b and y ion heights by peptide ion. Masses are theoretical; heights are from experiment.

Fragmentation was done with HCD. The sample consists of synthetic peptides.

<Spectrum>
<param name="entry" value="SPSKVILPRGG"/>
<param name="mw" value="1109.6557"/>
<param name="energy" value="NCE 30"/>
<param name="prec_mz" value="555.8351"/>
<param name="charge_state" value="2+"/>
<mz>185.092 272.124 386.215 400.219 420.277 463.793 499.287 512.319 612.372 711.451 725.456 839.546 926.578</mz>
<RelativeIntensity>22 11 29 30 18 18 64 26 100 91 11 15 22</RelativeIntensity>
<label>"b2" "b3" "y4" "b4" "y8 2+" "y9 2+" "b5" "y10 2+" "b6" "y7" "b7" "y8" "y9"</label>
</Spectrum>

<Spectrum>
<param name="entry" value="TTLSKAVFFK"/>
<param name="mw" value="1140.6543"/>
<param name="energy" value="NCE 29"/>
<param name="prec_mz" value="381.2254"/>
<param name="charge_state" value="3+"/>
<mz>147.113 203.103 221.128 270.663 294.181 351.213 370.229 413.745 441.250 470.287 520.811 540.318 602.351 611.355 739.450 826.482 939.566</mz>
<RelativeIntensity>69 35 2 3 63 2 20 53 79 41 17 40 4 100 36 85 2</RelativeIntensity>
<label>"y1" "b2" "y3 2+" "y4 2+" "y2" "b7 2+" "y6 2+" "y7 2+" "y3" "y8 2+" "y9 2+" "y4" "b6" "y5" "y6" "y7" "y8"</label>
</Spectrum>

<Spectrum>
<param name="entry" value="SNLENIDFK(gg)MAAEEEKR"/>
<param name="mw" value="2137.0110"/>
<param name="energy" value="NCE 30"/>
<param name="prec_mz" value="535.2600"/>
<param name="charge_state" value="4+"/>
<mz>152.111 175.119 202.082 216.632 281.153 303.214 315.166 345.674 381.193 402.536 416.712 432.257 444.209 451.559 482.232 489.901 527.596 558.252 561.299 565.610 603.301 608.625 646.319 655.307 671.336 676.835 690.342 734.348 761.379 790.891 832.416 847.912 853.888 912.433 918.409 963.456 1205.594 1352.663 1467.690</mz>
<RelativeIntensity>1 12 89 2 2 17 11 4 20 6 27 12 5 25 54 12 10 5 25 11 60 4 13 3 4 53 32 100 42 33 45 47 3 20 5 37 3 1 2</RelativeIntensity>
<label>"y2 2+" "y1" "b2" "y3 2+" "y4 2+" "y2" "b3" "y5 2+" "y6 2+" "y9 3+" "y7 2+" "y3" "b4" "y10 3+" "y8 2+" "y11 3+" "y12 3+" "b5" "y4" "y13 3+" "y9 2+" "y14 3+" "y15 3+" "b16 3+" "b6" "y10 2+" "y5" "y11 2+" "y6" "y12 2+" "y7" "y13 2+" "b14 2+" "y14 2+" "b15 2+" "y8" "y9" "y10" "y11"</label>
</Spectrum>

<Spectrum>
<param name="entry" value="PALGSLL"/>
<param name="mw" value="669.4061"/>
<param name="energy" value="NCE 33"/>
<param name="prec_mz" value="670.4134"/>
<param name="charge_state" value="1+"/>
<mz>169.097 245.186 282.181 332.218 339.203 389.239 426.235 502.324 539.319 573.361</mz>
<RelativeIntensity>100 12 62 4 44 6 66 24 32 5</RelativeIntensity>
<label>"b2" "y2" "b3" "y3" "b4" "y4" "b5" "y5" "b6" "y6"</label>
</Spectrum>

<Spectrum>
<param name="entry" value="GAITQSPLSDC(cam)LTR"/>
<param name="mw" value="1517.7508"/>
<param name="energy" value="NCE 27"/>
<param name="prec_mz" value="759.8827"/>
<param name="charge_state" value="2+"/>
<mz>175.119 242.150 276.167 343.198 471.256 481.242 524.758 549.281 558.288 639.311 664.308 695.853 751.340 864.424 961.477 1048.509 1176.568 1277.615</mz>
<RelativeIntensity>2 13 3 20 6 7 4 6 9 9 7 3 15 3 100 74 20 17</RelativeIntensity>
<label>"y1" "b3" "y2" "b4" "b5" "y8 2+" "y9 2+" "y4" "b6" "y11 2+" "y5" "y12 2+" "y6" "y7" "y8" "y9" "y10" "y11"</label>
</Spectrum>

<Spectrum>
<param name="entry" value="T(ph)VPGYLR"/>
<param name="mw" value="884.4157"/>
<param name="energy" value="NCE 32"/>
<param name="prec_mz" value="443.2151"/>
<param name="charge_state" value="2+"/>
<mz>175.119 281.090 288.203 303.174 451.266 508.288 605.341 704.409</mz>
<RelativeIntensity>5 1 2 88 5 26 100 6</RelativeIntensity>
<label>"y1" "b2" "y2" "y5 2+" "y3" "y4" "y5" "y6"</label>
</Spectrum>

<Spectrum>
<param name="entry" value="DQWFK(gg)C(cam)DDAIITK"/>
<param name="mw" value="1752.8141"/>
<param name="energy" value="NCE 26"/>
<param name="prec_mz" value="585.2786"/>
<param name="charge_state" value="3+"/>
<mz>147.113 244.093 248.160 361.245 410.193 430.172 468.229 474.329 545.366 577.241 589.298 660.393 662.832 697.296 755.872 775.420 935.450 1177.588</mz>
<RelativeIntensity>9 51 14 12 2 14 13 8 10 4 41 10 59 3 100 19 24 6</RelativeIntensity>
<label>"y1" "b2" "y2" "y3" "b5 2+" "b3" "y8 2+" "y4" "y5" "b4" "y9 2+" "y6" "y10 2+" "b10 2+" "y11 2+" "y7" "y8" "y9"</label>
</Spectrum>

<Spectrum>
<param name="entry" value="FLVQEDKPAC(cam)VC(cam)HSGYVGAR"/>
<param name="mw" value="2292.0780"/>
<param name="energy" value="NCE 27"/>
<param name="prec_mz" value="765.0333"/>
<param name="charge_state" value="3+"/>
<mz>261.160 360.228 423.714 622.331 709.363 717.324 781.372 838.885 846.422 903.406 967.436 1006.452 1016.970</mz>
<RelativeIntensity>100 22 11 22 44 56 44 44 22 56 67 11 78</RelativeIntensity>
<label>"b2" "b3" "y8 2+" "y6" "y7" "y13 2+" "y14 2+" "y15 2+" "y8" "y16 2+" "y17 2+" "y9" "y18 2+"</label>
</Spectrum>

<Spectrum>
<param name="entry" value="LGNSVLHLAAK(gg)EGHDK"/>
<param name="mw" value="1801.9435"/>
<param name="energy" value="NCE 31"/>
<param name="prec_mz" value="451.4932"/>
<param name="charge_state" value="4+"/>
<mz>147.113 171.113 200.103 228.614 262.140 285.156 372.188 399.199 407.211 414.204 444.905 449.723 456.220 477.928 485.241 506.939 541.783 544.953 552.953 563.960 585.263 610.313 666.855 702.883 716.389 721.399 759.905 827.401 898.438 969.475 1082.559 1219.618</mz>
<RelativeIntensity>28 38 2 3 29 5 5 11 9 21 7 22 53 5 25 18 23 10 9 21 52 97 100 4 44 8 91 20 30 44 30 4</RelativeIntensity>
<label>"y1" "b2" "y3 2+" "y4 2+" "y2" "b3" "b4" "y3" "y10 3+" "y6 2+" "y11 3+" "y7 2+" "y4" "y12 3+" "y8 2+" "y13 3+" "y9 2+" "y14 3+" "b15 3+" "y15 3+" "y5" "y10 2+" "y11 2+" "b13 2+" "y12 2+" "b7" "y13 2+" "y6" "y7" "y8" "y9" "y10"</label>
</Spectrum>

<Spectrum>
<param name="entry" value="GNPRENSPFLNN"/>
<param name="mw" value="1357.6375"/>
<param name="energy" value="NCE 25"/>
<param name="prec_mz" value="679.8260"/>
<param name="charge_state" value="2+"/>
<mz>133.061 172.072 247.104 360.188 425.226 426.702 500.236 507.256 554.268 556.778 594.294 604.309 613.799 668.311 691.341 755.343 805.384 852.396 999.464 1112.548 1187.580 1226.591</mz>
<RelativeIntensity>18 10 100 31 6 4 22 3 6 45 36 42 42 17 8 57 1 3 59 81 6 6</RelativeIntensity>
<label>"y1" "b2" "y2" "y3" "b4" "b8 2+" "b9 2+" "y4" "b5" "b10 2+" "y10 2+" "y5" "b11 2+" "b6" "y6" "b7" "y7" "b8" "b9" "b10" "y10" "b11"</label>
</Spectrum>